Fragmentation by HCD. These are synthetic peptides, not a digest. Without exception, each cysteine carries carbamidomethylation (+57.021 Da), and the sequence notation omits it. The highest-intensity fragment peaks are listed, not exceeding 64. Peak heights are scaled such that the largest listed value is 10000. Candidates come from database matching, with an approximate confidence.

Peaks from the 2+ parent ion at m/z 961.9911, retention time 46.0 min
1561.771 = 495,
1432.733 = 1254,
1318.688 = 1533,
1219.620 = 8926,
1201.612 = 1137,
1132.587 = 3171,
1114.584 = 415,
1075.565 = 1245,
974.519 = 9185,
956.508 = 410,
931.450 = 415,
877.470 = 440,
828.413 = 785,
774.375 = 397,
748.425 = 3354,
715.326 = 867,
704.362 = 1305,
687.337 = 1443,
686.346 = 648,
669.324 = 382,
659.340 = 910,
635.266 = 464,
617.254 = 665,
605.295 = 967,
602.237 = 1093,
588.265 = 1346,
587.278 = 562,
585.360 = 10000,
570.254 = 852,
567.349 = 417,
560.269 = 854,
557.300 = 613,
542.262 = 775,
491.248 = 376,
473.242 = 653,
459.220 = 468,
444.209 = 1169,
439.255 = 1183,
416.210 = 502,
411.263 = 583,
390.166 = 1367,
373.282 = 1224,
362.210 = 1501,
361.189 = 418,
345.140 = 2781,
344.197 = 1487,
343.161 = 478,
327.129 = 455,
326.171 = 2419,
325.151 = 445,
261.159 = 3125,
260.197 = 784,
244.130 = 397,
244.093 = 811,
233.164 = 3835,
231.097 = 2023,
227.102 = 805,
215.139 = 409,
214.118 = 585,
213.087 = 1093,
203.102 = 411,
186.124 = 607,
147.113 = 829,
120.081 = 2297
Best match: FLTENVSGTPEYPDLLK
Conf.: 99%
Other contenders: n/a
Modified residues: none | Precursor error: +0.2 ppm | Cleavages seen: 14 of 16 | Precursor neutral mass: 1921.968 Da | Order not fixed by the main ion series: F1-L2, P13-D14
Peak annotations: 120.081 immonium F, 147.113 y1, 186.124 int NV-CO, 203.102 int TE-CO, 213.087 int PD, 214.118 int NV, 215.139 int LT, 227.102 int PE, 231.097 int TE, 233.164 a2, 244.093 int EN, 244.130 int VSG, 260.197 y2, 261.159 b2, 325.151 int ENV-H2O, 326.171 int PDL, 327.129 int TEN-H2O, 343.161 int ENV, 344.197 b3-H2O, 345.140 int TEN, 362.210 b3, 373.282 y3, 390.166 int PEY, 439.255 int PDLL, 444.209 int TENV, 473.242 b4-H2O, 491.248 b4, 567.349 y5-H2O, 585.360 y5, 587.278 b5-H2O, 588.265 b5-NH3, 605.295 b5, 686.346 b6-H2O, 687.337 b6-NH3, 704.362 b6, 715.326 int PEYPDL, 748.425 y6, 877.470 y7, 931.450 b9-H2O, 956.508 y8-H2O, 974.519 y8, 1075.565 y9, 1114.584 y10-H2O, 1132.587 y10, 1201.612 y11-H2O, 1219.620 y11, 1318.688 y12, 1432.733 y13, 1561.771 y14